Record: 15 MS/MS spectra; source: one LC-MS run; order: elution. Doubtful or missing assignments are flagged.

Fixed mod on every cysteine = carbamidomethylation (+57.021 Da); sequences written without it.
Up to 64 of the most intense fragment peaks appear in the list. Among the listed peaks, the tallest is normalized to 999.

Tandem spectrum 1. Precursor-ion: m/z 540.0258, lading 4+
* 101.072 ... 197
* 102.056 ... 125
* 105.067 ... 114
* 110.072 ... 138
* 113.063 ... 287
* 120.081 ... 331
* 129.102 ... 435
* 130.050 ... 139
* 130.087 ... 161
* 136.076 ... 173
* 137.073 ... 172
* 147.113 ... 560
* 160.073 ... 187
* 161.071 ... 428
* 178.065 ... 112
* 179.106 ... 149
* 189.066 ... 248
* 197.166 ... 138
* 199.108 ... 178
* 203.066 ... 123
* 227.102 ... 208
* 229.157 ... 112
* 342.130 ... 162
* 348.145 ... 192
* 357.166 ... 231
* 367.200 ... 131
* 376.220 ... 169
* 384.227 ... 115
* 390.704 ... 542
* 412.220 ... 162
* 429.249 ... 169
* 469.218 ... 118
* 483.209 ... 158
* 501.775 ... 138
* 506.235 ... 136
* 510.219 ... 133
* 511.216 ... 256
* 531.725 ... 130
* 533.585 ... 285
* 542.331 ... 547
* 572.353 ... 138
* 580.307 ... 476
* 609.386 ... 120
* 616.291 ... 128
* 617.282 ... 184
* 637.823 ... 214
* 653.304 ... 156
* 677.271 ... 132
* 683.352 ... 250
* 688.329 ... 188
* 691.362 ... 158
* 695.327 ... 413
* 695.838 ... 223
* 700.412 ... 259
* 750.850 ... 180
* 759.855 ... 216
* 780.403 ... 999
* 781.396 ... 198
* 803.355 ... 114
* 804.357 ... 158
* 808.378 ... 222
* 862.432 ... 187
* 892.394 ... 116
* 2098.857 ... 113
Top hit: KTAQLPEDDGTSDVQRPATK, probability 90%
Chemical formula: C89H149N27O35; Theoretical neutral mass: 2156.0709 Da; Mass error: +1.5 ppm; Explained intensity: 33%; Backbone bonds with an ion: 9 of 19
Annotation: 147.113 is y1 | 542.331 is b5 | 580.307 is y11 2+ | 129.102 is y1-H2O | 695.327 is y13 2+ | 700.412 is y6 | 808.378 is y15 2+ | 759.855 is y14 2+ | 637.823 is y12 2+ | 101.072 is immonium Q | 750.850 is y14-H2O 2+ | 429.249 is b4 | 342.130 is PED internal | 412.220 is b4-NH3 | 130.087 is y1-NH3 | 572.353 is y5 | 102.056 is immonium E

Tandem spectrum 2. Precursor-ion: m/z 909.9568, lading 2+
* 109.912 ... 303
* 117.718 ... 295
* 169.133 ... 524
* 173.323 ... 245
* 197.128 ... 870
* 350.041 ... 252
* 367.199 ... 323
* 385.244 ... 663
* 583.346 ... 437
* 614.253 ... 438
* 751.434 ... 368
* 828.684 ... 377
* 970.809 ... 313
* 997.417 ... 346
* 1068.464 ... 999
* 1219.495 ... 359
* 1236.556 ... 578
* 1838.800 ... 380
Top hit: NSSHSTPQSAAPAPTPVVA, probability 90%
Chemical formula: C77H123N23O28; Theoretical neutral mass: 1817.8908 Da; Mass error: +4.5 ppm; Explained intensity: 64%; Backbone bonds with an ion: 4 of 18; From protein: Uncharacterized protein (LOC112275815, A9SVQ5); Residues: 344-362
Annotation: 1068.464 is b11 | 197.128 is PV internal | 385.244 is y4 | 1236.556 is b13 | 169.133 is PV-CO internal | 614.253 is b6 | 583.346 is y6 | 751.434 is y8 | 367.199 is PAPT internal

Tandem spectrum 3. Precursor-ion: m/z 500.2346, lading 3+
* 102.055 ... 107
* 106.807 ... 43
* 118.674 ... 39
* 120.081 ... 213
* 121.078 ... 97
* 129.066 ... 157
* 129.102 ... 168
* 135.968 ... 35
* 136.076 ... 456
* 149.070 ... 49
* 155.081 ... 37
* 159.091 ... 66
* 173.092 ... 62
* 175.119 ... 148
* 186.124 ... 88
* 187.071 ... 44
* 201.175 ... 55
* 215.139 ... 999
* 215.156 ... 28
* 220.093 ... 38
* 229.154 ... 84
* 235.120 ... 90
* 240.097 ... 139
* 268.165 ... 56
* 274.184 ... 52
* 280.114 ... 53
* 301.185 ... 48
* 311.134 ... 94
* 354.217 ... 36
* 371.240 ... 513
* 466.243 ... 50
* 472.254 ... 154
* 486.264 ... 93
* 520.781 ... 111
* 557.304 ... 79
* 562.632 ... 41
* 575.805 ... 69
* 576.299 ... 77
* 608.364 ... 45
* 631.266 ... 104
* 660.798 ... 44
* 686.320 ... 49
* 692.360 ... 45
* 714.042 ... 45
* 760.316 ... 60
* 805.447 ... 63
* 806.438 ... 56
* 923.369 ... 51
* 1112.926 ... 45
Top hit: EDEKFEYADPVR at M+1, probability 90%
Chemical formula: C66H96N16O24; Theoretical neutral mass: 1496.6783 Da; Explained intensity: 37%; Backbone bonds with an ion: 5 of 11; From protein: Histidine kinase/HSP90-like ATPase domain-containing protein (LOC112281433, A0A2K1KLP0); Residues: 279-290
Annotation: 371.240 is y3 | 136.076 is immonium Y | 120.081 is immonium F | 175.119 is y1 | 102.055 is a1 | 631.266 is b5-H2O | 486.264 is y4 | 186.124 is y3 2+ | 557.304 is y5 | 760.316 is b6-H2O | 274.184 is y2 | 923.369 is b7-H2O | 354.217 is y3-NH3

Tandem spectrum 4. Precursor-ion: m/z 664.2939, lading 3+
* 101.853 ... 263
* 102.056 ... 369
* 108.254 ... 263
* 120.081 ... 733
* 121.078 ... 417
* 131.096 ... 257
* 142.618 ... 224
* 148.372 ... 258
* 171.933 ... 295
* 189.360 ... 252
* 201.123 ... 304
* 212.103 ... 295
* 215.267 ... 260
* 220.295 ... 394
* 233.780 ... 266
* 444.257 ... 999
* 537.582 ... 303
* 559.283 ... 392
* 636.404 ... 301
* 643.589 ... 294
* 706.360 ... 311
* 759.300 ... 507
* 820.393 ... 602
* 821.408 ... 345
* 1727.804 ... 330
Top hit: VPEGCTDPNAENFDPTAR at M+1, probability 90%
Chemical formula: C82H124N24O32S; Theoretical neutral mass: 1988.8534 Da; Explained intensity: 42%; Backbone bonds with an ion: 5 of 17; From protein: Ribulose bisphosphate carboxylase/oxygenase activase, chloroplastic (LOC112290569, A9RES5); Residues: 447-464
Annotation: 444.257 is y4 | 120.081 is immonium F | 820.393 is y7 | 759.300 is b7 | 559.283 is y5 | 102.056 is immonium E | 706.360 is y6

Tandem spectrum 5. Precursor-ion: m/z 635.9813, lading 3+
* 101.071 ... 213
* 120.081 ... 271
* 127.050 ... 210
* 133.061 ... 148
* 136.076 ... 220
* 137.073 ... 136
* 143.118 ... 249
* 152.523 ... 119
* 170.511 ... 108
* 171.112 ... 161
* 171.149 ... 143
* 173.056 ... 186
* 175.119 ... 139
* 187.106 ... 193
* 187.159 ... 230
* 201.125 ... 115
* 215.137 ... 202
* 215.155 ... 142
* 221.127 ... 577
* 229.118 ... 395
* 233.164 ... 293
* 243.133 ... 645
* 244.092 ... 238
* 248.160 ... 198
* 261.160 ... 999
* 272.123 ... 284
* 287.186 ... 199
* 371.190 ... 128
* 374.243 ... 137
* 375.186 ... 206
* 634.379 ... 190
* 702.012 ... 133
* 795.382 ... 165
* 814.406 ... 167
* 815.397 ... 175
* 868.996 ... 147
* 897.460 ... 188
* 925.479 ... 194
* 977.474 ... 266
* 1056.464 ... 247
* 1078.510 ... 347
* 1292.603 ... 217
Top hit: GDVVEIDVTYTNDHVTK at M+1, probability 99%
Chemical formula: C82H129N21O31; Theoretical neutral mass: 1903.9163 Da; Explained intensity: 20%; Backbone bonds with an ion: 8 of 16; From protein: Jacalin-type lectin domain-containing protein (LOC112287139, A9TBR3); Residues: 25-41
Annotation: 1078.510 is y9 | 272.123 is b3 | 977.474 is y8 | 136.076 is immonium Y | 1292.603 is y11 | 248.160 is y2 | 173.056 is b2 | 814.406 is y7 | 371.190 is b4

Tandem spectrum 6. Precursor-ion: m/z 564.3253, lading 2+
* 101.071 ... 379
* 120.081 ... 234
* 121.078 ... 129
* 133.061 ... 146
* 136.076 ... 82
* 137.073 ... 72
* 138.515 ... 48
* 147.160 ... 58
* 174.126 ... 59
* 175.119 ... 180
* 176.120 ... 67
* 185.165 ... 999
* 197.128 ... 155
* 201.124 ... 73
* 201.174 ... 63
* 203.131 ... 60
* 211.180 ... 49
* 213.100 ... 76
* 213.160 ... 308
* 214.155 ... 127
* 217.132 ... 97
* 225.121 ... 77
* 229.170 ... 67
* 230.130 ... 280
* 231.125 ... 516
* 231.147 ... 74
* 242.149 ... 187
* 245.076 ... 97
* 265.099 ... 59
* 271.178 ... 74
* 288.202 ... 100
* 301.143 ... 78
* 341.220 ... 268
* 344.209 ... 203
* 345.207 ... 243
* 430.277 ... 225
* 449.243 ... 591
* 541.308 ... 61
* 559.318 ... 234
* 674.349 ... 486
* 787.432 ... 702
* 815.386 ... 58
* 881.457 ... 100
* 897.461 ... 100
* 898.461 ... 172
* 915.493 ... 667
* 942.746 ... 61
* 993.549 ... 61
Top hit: VIQIDEAALR, probability 99%
Chemical formula: C49H86N14O16; Theoretical neutral mass: 1126.6346 Da; Mass error: +1.3 ppm; Explained intensity: 63%; Backbone bonds with an ion: 7 of 9
Annotation: 185.165 is a2 | 787.432 is y7 | 915.493 is y8 | 449.243 is y8-H2O 2+ | 674.349 is y6 | 101.071 is immonium Q | 213.160 is b2 | 341.220 is b3 | 559.318 is y5 | 430.277 is y4 | 242.149 is IQ internal | 175.119 is y1 | 898.461 is y8-NH3 | 214.155 is IQ-CO internal | 288.202 is y2 | 245.076 is DE internal | 271.178 is y2-NH3 | 541.308 is y5-H2O

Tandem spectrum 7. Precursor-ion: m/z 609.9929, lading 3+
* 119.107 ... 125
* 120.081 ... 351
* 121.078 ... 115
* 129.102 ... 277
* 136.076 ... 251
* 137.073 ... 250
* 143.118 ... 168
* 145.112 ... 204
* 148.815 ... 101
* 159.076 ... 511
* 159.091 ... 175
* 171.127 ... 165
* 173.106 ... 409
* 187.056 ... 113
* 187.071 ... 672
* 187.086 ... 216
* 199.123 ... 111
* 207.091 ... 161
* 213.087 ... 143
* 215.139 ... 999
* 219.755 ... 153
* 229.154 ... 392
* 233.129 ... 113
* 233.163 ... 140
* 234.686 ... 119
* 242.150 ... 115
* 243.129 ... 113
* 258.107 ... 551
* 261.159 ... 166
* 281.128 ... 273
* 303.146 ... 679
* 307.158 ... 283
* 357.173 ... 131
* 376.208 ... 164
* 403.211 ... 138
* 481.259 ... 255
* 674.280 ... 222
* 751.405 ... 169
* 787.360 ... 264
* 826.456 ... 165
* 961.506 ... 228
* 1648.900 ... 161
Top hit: DAAVLDKIPDEGM[Oxidation]KIPV at M+1, probability 80%
Annotation: 215.139 is y2 | 187.071 is b2 | 258.107 is b3 | 159.076 is a2 | 674.280 is PDEGM[Oxidation]K internal | 826.456 is b8 | 357.173 is b4 | 242.150 is AAV internal

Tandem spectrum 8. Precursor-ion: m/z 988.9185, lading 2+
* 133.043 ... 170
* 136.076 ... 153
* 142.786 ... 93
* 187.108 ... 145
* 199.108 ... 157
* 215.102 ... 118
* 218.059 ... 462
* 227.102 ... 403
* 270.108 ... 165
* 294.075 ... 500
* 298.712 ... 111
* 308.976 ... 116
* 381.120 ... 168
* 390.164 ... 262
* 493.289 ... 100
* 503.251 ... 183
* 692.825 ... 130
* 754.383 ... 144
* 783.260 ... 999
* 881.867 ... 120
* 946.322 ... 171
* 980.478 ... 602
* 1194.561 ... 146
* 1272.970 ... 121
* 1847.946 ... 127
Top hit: DVPEYLKGEYPGDYGCD, probability 85%
Chemical formula: C87H121N19O32S; Theoretical neutral mass: 1975.8146 Da; Mass error: +4.0 ppm; Explained intensity: 74%; Backbone bonds with an ion: 4 of 16
Annotation: 783.260 is y7 | 294.075 is y2 | 218.059 is GC internal | 227.102 is PE internal | 390.164 is PEY internal | 503.251 is PEYL internal | 946.322 is y8 | 133.043 is immonium C(cam) | 381.120 is YGC internal | 270.108 is PGD internal | 199.108 is PE-CO internal | 136.076 is immonium Y | 1194.561 is b10 | 187.108 is a2 | 881.867 is y15 2+ | 215.102 is b2

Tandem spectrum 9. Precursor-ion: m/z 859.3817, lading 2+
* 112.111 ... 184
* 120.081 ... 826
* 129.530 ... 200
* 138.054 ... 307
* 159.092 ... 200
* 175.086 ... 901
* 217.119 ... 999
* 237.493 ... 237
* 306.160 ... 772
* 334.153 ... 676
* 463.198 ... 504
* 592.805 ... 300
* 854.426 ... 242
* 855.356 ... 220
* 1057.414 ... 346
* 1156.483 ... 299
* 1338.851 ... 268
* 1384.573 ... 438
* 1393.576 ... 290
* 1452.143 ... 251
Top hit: FWEVVCEEHGIDPT, probability 90%
Chemical formula: C77H108N18O25S; Theoretical neutral mass: 1716.7454 Da; Mass error: +2.0 ppm; Explained intensity: 55%; Backbone bonds with an ion: 5 of 13
Annotation: 217.119 is y2 | 120.081 is immonium F | 306.160 is a2 | 334.153 is b2 | 463.198 is b3 | 1057.414 is y9 | 1156.483 is y10 | 159.092 is immonium W

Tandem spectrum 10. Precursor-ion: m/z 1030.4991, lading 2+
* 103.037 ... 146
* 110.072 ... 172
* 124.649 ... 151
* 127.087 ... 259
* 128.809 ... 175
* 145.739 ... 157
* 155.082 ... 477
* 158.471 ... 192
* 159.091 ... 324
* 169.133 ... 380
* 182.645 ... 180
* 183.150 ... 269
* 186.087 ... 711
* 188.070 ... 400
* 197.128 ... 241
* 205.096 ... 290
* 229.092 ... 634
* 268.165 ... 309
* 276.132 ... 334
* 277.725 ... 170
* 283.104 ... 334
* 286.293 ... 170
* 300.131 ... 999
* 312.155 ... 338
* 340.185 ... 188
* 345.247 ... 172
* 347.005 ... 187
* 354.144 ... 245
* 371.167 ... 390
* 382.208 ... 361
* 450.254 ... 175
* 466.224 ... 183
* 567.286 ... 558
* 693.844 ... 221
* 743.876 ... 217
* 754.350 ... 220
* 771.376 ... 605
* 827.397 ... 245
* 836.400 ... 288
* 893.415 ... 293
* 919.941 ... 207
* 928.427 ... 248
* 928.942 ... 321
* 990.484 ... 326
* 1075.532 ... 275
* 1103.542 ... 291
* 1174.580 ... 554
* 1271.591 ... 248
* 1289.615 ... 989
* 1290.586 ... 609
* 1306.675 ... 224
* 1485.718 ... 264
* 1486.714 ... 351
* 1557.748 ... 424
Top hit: GPLENLNDHLADPVANNAW, probability 99%
Chemical formula: C90H134N26O30; Theoretical neutral mass: 2058.9759 Da; Mass error: +3.8 ppm; Explained intensity: 54%; Backbone bonds with an ion: 10 of 18
Annotation: 300.131 is ANN internal | 1289.615 is b12 | 771.376 is y7 | 567.286 is PVANNA internal | 1174.580 is b11 | 155.082 is b2 | 371.167 is ANNA internal | 382.208 is PVAN internal | 1486.714 is b14 13C | 312.155 is DPV internal | 276.132 is y2 | 990.484 is b9 | 159.091 is immonium W | 268.165 is b3 | 1103.542 is b10 | 205.096 is y1 | 1485.718 is b14 | 127.087 is a2 | 1271.591 is b12-H2O | 827.397 is b16-NH3 2+ | 693.844 is b13 2+ | 754.350 is y7-NH3 | 919.941 is b18-NH3 2+ | 340.185 is PLE internal | 110.072 is immonium H

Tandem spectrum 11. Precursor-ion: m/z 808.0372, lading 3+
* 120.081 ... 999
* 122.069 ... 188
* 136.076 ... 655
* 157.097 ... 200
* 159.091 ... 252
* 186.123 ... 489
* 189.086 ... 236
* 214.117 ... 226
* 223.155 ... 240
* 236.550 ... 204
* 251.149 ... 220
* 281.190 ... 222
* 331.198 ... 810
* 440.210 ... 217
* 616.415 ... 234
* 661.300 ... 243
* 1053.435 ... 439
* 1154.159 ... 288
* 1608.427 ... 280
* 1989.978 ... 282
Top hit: NVAAGM[Oxidation]TGGLGYFLDEDDTFPSK at M+1, probability 60%
Annotation: 120.081 is immonium F | 331.198 is y3 | 136.076 is immonium Y | 186.123 is a2 | 1053.435 is y9 | 661.300 is b7 | 214.117 is b2 | 157.097 is y3-H2O 2+

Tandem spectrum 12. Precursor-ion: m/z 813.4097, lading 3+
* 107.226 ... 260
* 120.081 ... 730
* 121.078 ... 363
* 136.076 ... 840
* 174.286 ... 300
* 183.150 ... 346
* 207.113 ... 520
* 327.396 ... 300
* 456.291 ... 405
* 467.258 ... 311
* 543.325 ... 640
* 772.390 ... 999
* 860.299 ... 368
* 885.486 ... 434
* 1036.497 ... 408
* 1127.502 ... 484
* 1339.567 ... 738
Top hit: AFYAFEHMEVGGVILNDSPALR at M+2, probability 60%
Annotation: 772.390 is y7 | 136.076 is immonium Y | 1339.567 is b12 | 120.081 is immonium F | 543.325 is y5 | 885.486 is y8 | 456.291 is y4

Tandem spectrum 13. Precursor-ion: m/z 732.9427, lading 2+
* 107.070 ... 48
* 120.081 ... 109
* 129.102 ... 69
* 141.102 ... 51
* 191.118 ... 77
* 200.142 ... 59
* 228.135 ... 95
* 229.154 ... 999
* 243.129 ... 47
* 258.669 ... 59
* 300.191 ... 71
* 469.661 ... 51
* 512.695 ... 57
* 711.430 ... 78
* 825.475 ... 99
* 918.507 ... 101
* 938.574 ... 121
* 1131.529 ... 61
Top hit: KEVQLINIINAPL, probability 90%
Chemical formula: C67H117N17O19; Theoretical neutral mass: 1463.8712 Da; Mass error: -0.2 ppm; Explained intensity: 65%; Backbone bonds with an ion: 5 of 12; From protein: Uncharacterized protein (LOC112291799, A0A2K1JIX3)
Annotation: 229.154 is y2 | 938.574 is b8 | 825.475 is b7 | 228.135 is VQ internal | 711.430 is b6 | 300.191 is y3

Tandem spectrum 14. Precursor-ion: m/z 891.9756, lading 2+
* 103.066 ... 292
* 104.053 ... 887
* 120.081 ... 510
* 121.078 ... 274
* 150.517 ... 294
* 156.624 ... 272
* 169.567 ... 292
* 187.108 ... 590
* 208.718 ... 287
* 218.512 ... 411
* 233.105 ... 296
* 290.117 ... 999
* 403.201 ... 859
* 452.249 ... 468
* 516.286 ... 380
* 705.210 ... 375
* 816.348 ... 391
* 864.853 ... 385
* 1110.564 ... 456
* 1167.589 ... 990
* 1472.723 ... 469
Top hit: SAMILVGSAFTDVETIK at M+1, probability 90%
Chemical formula: C79H132N18O26S; Theoretical neutral mass: 1780.9281 Da; Explained intensity: 50%; Backbone bonds with an ion: 5 of 16; From protein: phosphoenolpyruvate carboxykinase (ATP) (PHYPA_020502, A0A2K1J794); Residues: 217-233
Annotation: 290.117 is b3 | 1167.589 is y11 | 104.053 is immonium M | 403.201 is b4 | 120.081 is immonium F | 1110.564 is y10 | 516.286 is b5

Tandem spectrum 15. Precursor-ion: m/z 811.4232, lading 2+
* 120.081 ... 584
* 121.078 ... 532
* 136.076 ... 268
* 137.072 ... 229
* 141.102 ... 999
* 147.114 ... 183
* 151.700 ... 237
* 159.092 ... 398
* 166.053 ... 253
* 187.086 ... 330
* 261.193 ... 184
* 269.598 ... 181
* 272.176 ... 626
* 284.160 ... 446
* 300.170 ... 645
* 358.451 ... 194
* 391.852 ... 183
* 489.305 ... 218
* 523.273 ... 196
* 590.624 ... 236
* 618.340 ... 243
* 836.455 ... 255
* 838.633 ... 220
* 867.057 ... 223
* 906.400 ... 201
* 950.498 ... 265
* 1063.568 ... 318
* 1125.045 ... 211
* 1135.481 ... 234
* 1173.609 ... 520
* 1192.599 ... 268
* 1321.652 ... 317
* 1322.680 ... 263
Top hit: LWEELNAFETQLK at M+1, probability 99%
Chemical formula: C75H113N17O23; Theoretical neutral mass: 1619.8195 Da; Explained intensity: 41%; Backbone bonds with an ion: 8 of 12; From protein: isoleucine--tRNA ligase (LOC112293672, A0A2K1J8Y9); Residues: 22-34
Annotation: 300.170 is b2 | 272.176 is a2 | 120.081 is immonium F | 159.092 is immonium W | 1063.568 is y9 | 1321.652 is y11 | 1192.599 is y10 | 950.498 is y8 | 836.455 is y7 | 618.340 is y5 | 489.305 is y4 | 147.114 is y1

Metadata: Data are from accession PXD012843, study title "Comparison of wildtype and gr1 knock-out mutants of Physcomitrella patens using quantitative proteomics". Sampled organism(s): Physcomitrium patens. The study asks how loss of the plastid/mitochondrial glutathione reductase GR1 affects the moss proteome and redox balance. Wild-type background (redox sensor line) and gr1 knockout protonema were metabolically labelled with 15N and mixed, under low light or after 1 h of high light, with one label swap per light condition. Recorded for this sample: material: protonema; treatment: high light; time: 1 h; mixed genotypes: wild type background (plastid roGFP2 sensor line) and gr1 knockout. The digest was prepared with trypsin. Fragmentation by HCD; spectra measured on Q Exactive.